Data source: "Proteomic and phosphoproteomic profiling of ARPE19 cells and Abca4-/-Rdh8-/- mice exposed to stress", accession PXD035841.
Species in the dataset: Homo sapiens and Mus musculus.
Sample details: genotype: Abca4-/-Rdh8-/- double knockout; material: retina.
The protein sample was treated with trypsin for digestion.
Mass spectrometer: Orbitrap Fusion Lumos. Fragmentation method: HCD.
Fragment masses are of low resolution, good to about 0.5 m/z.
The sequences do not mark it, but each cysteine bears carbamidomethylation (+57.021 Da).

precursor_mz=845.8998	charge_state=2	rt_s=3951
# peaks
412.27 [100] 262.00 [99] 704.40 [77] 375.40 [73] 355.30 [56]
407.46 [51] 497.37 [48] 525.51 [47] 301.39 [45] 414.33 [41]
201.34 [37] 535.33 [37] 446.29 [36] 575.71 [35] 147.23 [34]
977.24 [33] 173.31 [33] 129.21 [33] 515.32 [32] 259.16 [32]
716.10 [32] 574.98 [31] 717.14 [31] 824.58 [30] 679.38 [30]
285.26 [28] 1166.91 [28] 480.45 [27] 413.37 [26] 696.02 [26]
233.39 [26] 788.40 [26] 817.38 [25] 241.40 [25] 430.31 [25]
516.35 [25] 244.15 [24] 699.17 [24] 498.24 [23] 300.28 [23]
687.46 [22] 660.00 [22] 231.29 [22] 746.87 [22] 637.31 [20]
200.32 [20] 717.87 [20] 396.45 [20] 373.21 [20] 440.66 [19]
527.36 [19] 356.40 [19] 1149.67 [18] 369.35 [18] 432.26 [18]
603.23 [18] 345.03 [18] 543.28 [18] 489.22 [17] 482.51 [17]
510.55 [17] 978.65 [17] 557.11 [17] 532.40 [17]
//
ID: EENGLK(+43.01)CIEEAIDK
Conf.: probable
PTMs: carbamylation on K6; Theoretical neutral mass: 1689.7880 Da; Intensity explained: 45%; Cleavages seen: 11 of 13; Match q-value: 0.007; Observed mass: 1689.785 Da
Matched peaks:
129.21 → y1-H2O
147.23 → y1
231.29 → a2
244.15 → y2-H2O
259.16 → b2
262.00 → y2
345.03 → a3
355.30 → b3-H2O
356.40 → b3-H2O M+1
373.21 → b3
375.40 → y3
412.27 → b4-H2O
413.37 → b4-H2O M+1
430.31 → b4
446.29 → y4
489.22 → y8++
515.32 → a5
543.28 → b5
574.98 → y9++
660.00 → y11++
687.46 → y6-NH3
704.40 → y6
817.38 → y7
977.24 → y8